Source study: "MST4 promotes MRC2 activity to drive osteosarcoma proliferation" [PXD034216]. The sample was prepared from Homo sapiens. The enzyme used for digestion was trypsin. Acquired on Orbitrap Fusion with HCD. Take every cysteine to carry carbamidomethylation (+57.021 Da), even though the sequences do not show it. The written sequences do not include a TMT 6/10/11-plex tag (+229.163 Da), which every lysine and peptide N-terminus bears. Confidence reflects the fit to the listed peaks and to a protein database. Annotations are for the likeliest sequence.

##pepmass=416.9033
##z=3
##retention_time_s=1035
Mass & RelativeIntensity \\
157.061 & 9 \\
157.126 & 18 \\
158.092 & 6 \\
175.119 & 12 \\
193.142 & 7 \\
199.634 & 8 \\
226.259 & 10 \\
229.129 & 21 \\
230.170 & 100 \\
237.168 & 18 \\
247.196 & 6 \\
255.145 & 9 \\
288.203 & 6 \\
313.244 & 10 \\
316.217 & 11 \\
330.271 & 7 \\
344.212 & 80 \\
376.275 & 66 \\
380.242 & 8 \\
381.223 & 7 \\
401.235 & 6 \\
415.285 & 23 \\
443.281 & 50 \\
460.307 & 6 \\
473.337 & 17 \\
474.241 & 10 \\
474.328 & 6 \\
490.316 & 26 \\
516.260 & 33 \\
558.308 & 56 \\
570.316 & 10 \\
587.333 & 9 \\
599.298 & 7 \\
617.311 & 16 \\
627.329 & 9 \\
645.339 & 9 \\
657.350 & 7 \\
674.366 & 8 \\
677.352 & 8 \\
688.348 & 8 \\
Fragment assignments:
* 376.275 = y1
* 490.316 = y2
* 344.212 = b1
* 443.281 = b2
* 558.308 = b3
* 645.339 = b4
* 587.333 = y3-NH3
* 674.366 = y4-NH3
* 627.329 = b4-H2O
* 316.217 = a1
* 415.285 = a2
* 230.170 = whole tag
Shortlist:
  NVDSNNK | 99%
Mods: only the fixed ones | Molecular formula: C46[13C]8H91N13[15N]2O18 | Matched intensity: 60% | Bond coverage: 6 of 6 | Observed mass: 1247.688 Da